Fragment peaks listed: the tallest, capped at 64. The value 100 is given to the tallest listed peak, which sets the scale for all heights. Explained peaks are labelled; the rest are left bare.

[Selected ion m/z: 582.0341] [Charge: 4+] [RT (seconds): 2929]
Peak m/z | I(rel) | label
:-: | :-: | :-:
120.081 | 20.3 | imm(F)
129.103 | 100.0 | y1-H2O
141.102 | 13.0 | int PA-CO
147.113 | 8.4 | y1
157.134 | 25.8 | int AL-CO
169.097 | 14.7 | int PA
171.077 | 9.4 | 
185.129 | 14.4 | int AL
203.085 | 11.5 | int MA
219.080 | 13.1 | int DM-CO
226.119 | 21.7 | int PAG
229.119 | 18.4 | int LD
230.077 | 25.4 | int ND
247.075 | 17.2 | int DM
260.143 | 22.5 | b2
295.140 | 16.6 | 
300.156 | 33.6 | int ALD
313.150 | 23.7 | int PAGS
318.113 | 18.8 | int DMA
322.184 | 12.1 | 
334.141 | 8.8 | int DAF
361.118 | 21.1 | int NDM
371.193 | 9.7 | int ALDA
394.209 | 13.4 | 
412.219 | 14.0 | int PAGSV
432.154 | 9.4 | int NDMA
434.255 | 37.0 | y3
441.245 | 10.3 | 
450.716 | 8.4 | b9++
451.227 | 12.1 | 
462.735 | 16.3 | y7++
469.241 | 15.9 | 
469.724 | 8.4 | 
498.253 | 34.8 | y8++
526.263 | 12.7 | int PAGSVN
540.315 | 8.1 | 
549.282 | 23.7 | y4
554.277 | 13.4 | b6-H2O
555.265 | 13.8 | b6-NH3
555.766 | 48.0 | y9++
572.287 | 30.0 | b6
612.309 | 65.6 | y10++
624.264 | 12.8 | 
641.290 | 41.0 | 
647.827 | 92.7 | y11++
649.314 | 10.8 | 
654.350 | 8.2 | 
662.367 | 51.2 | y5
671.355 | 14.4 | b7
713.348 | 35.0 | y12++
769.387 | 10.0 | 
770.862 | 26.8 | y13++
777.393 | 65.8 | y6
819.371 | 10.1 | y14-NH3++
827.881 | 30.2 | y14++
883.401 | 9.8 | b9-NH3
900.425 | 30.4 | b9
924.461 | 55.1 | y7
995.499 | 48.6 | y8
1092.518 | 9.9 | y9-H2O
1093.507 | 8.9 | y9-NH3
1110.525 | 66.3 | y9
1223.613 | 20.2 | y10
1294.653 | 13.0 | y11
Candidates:
1) MKPAGSVNDMALDAFDLDRMK, high, 99%
Modified residues: none
Monoisotopic mass: 2324.0963 Da
Precursor error: +4.7 ppm
Intensity explained: 88%
From protein: Ena/VASP-like protein (EVL, Q9UI08)

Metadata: The analysed material came from Homo sapiens. The protease here was trypsin. Method used for fragmentation: HCD.